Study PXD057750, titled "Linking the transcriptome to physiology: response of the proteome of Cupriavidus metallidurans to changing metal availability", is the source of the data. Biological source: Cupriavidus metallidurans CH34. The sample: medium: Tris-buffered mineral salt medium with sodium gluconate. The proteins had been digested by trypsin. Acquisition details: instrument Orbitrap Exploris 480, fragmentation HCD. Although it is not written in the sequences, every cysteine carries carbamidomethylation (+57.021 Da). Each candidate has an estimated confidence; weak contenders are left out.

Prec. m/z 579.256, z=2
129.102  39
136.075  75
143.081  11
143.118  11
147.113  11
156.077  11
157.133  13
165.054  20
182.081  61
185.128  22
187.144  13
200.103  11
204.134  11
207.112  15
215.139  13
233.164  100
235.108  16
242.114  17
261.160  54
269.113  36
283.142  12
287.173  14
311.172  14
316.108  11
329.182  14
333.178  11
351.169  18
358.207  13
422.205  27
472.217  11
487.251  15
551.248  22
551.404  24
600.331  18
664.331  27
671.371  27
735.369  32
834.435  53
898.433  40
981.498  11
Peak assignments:
  156.077 y1 +H
  316.108 y2 +C
  143.081 b2 +AA
  200.103 b3 +G
First choice: AAGVDEIWCH
ID confidence: 0.45
Neutral mass: 1156.497 Da